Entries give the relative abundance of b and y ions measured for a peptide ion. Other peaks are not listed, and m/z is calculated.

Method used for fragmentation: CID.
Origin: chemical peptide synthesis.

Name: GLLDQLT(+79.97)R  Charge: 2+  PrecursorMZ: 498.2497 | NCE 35
171.113,140 b2; 175.119,70 y1; 284.197,200 b3; 356.133,120 y2; 399.224,120 b4
413.197,999 y6++; 469.217,200 y3; 469.739,260 y7++; 527.282,90 b5; 597.276,90 y4
640.366,90 b6; 712.303,719 y5; 821.380,10 b7; 825.387,330 y6

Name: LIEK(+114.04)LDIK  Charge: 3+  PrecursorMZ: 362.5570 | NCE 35
147.113,60 y1; 227.175,599 b2; 244.658,20 y4++; 260.197,989 y2; 299.682,100 b4++
356.218,120 b3; 375.224,170 y3; 413.737,480 b6++; 430.248,999 y6++; 486.790,559 y7++
488.308,120 y4; 598.356,40 b4

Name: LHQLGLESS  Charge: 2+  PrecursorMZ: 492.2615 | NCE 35
193.082,240 y2; 251.150,90 b2; 322.124,190 y3; 331.703,20 b6++; 379.209,110 b3
396.224,110 b7++; 435.209,40 y4; 439.740,999 b8++; 549.314,70 b5; 605.314,40 y6
662.398,669 b6; 733.373,40 y7; 791.441,949 b7; 878.473,110 b8

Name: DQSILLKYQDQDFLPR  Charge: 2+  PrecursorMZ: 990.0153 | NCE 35
331.125,20 b3; 385.256,60 y3; 444.209,30 b4; 532.324,480 y4; 557.293,70 b5
591.283,10 y9++; 647.351,90 y5; 655.330,50 y10++; 666.843,10 b11++; 670.377,140 b6
711.872,30 y11++; 768.414,80 y12++; 775.410,999 y6; 798.472,40 b7; 824.956,60 y13++
854.433,10 b14++; 868.473,140 y14++; 890.437,150 y7; 932.502,310 y15++; 961.535,170 b8
1018.495,270 y8; 1089.594,110 b9; 1181.559,879 y9; 1204.621,629 b10; 1309.654,490 y10
1332.679,50 b11; 1422.738,260 y11; 1447.706,230 b12; 1535.822,160 y12; 1594.775,20 b13
1707.859,80 b14; 1735.938,10 y14

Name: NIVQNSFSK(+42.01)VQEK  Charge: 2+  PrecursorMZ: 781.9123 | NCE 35
228.134,60 b2; 276.155,40 y2; 327.203,220 b3; 404.214,260 y3; 455.261,80 b4
503.282,300 y4; 569.304,90 b5; 618.815,160 y10++; 644.338,90 b11++; 656.336,120 b6
668.349,999 y11++; 673.388,180 y5; 708.859,90 b12++; 724.891,40 y12++; 760.420,480 y6
803.405,70 b7; 890.437,50 b8; 907.488,340 y7; 994.520,420 y8; 1060.542,130 b9
1108.563,719 y9; 1159.611,390 b10; 1236.622,639 y10; 1287.669,110 b11; 1335.690,390 y11
1416.712,160 b12

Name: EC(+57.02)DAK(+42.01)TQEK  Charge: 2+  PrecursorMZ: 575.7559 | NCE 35
276.155,110 y2; 290.081,50 b2; 373.706,20 y6++; 404.214,220 y3; 405.107,60 b3
431.219,70 y7++; 476.145,110 b4; 502.703,60 b8++; 505.262,999 y4; 511.235,180 y8++
646.250,30 b5; 675.367,460 y5; 746.404,90 y6; 747.298,80 b6; 861.431,220 y7
875.356,20 b7; 1004.399,90 b8; 1021.462,60 y8

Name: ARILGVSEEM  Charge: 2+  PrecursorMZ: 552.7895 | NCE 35
228.146,20 b2; 279.101,140 y2; 341.230,30 b3; 408.144,20 y3; 413.743,40 b8++
454.314,190 b4; 478.264,350 b9++; 495.176,569 y4; 511.335,40 b5; 594.244,20 y5
610.404,999 b6; 651.265,120 y6; 697.436,80 b7; 764.349,40 y7; 826.478,230 b8
877.434,30 y8; 955.521,280 b9

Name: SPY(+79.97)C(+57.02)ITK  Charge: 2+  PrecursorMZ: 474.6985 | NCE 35
147.113,30 y1; 185.092,50 b2; 248.160,70 y2; 361.245,20 y3; 382.656,20 y5++
428.122,10 b3; 431.182,999 y6++; 521.275,80 y4; 588.152,20 b4; 701.236,70 b5
764.305,380 y5; 802.284,70 b6; 861.358,40 y6

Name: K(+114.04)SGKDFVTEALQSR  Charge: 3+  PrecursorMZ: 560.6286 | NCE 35
175.119,30 y1; 252.150,20 y4++; 262.151,200 y2; 287.669,10 y5++; 315.664,20 b5++
330.177,80 b2; 352.190,10 y6++; 387.199,30 b3; 389.198,90 b6++; 390.210,639 y3
402.714,330 y7++; 438.732,659 b7++; 452.248,30 y8++; 489.256,480 b8++; 503.294,889 y4
515.294,80 b4; 525.783,40 y9++; 553.777,50 b9++; 574.331,999 y5; 589.296,639 b10++
630.321,110 b5; 645.838,559 b11++; 647.344,70 y11++; 675.854,190 y12++; 703.373,669 y6
709.867,300 b12++; 719.370,90 y13++; 753.383,70 b13++; 777.389,160 b6; 804.421,839 y7
876.457,470 b7; 903.489,40 y8; 977.505,70 b8; 1106.548,10 b9; 1177.585,10 b10

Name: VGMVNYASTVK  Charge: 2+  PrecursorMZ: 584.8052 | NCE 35
246.181,20 y2; 288.138,220 b3; 347.229,50 y3; 387.206,130 b4; 434.261,250 y4
441.240,20 y8++; 501.249,60 b5; 505.298,340 y5; 506.760,360 y9++; 535.271,60 y10++
664.312,50 b6; 668.361,260 y6; 735.349,80 b7; 782.404,999 y7; 822.381,20 b8
881.473,500 y8; 923.429,10 b9; 1012.513,110 y9; 1022.498,40 b10; 1069.535,180 y10

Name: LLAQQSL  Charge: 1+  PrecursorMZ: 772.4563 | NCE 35
227.175,50 b2; 298.213,60 b3; 347.193,170 y3; 426.271,320 b4; 475.251,190 y4
546.288,500 y5; 554.330,999 b5; 641.362,929 b6; 659.372,80 y6

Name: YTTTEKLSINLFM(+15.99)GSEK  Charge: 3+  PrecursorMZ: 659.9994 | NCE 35
265.118,115 b2; 357.660,49 y6++; 414.202,33 y7++; 420.209,65 y4; 471.223,82 y8++
519.279,33 b9++; 527.766,49 y9++; 567.244,197 y5; 571.282,33 y10++; 576.301,82 b10++
596.256,33 b5; 632.843,147 b11++; 691.871,49 y12++; 714.313,410 y6; 724.351,16 b6
756.392,82 y13++; 779.895,16 b13++; 806.916,147 y14++; 808.405,65 b14++; 827.397,98 y7
837.435,33 b7; 857.440,999 y15++; 907.964,65 y16++; 916.443,33 b16++; 924.467,49 b8
941.440,115 y8; 1037.551,49 b9; 1151.594,33 b10

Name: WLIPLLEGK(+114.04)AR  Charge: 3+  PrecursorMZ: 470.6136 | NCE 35
175.119,30 y1; 244.651,30 y3++; 246.156,110 y2; 273.161,180 y4++; 300.171,380 b2
337.683,180 y5++; 394.225,140 y6++; 413.255,130 b3; 450.767,20 y7++; 488.294,70 y3
499.293,509 y8++; 510.307,50 b4; 545.315,559 y4; 555.835,999 y9++; 582.842,20 b9++
612.377,150 y10++; 623.392,300 b5; 674.358,390 y5; 736.476,170 b6; 787.442,30 y6
865.518,30 b7

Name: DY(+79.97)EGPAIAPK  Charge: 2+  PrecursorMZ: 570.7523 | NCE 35
244.166,260 y2; 315.203,999 y3; 359.064,589 b2; 428.287,70 y4; 488.106,410 b3
499.324,30 y5; 513.239,20 y9++; 545.128,190 b4; 596.377,290 y6; 653.398,729 y7
713.218,60 b6; 782.441,659 y8; 826.302,899 b7; 897.339,330 b8; 994.392,20 b9